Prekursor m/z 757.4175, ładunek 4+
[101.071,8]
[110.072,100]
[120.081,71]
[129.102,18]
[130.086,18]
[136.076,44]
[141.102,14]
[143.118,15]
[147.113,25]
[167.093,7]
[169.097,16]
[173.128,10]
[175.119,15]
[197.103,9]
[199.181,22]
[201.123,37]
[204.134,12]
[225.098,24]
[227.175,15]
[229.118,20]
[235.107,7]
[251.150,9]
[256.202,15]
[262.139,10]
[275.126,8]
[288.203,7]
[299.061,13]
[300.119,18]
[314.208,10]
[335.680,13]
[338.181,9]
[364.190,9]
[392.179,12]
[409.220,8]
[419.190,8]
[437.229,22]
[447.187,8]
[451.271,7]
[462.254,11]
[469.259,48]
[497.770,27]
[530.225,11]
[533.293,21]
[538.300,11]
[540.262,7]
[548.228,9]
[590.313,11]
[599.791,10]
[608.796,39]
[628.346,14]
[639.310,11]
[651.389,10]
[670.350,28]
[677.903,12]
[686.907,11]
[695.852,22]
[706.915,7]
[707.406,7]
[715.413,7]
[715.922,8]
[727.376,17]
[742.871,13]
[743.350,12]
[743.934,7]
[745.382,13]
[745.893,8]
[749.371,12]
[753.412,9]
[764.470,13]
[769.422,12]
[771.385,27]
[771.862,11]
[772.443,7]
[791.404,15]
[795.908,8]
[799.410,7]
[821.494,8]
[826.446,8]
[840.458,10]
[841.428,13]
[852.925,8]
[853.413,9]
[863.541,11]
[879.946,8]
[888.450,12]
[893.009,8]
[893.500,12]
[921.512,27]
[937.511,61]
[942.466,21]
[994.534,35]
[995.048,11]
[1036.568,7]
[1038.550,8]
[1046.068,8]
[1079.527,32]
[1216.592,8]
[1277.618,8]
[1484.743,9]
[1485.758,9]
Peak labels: {"110.07": "H immonium", "120.08": "F immonium", "937.51": "y9", "469.26": "y9++", "670.35": "y6", "921.51": "b17++", "147.11": "y1", "199.18": "a2", "533.29": "y5", "129.10": "y1-H2O", "300.12": "int. PSD", "130.09": "y1-NH3", "227.18": "b2", "742.87": "y14++", "764.47": "b7", "335.68": "y6++", "769.42": "y7", "863.54": "b8", "538.30": "b5", "995.05": "b18++", "462.25": "y4", "651.39": "b6", "262.14": "y2", "840.46": "y8", "314.21": "b3", "1485.76": "y14 M+1", "753.41": "b21+++", "338.18": "int. LSH", "1484.74": "y14", "409.22": "int. HASL", "715.92": "b13++ M+1", "447.19": "int. PSDF", "1038.55": "y10", "1036.57": "b19-H2O++", "715.41": "b13++", "799.41": "y15++", "451.27": "b4"}
Call: LLSHSLLVTLASH(cam)LPSDFTPAVHASLDK 70%

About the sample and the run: The study's record names Homo sapiens and Mus musculus. Conditions of this sample: strain: 4T1 (breast cancer cell line); material: exosomes from cell culture supernatant; extract: sequential ultracentrifugation, tryptic digest. Proteolytic enzyme: trypsin. Spectra were acquired by HCD fragmentation.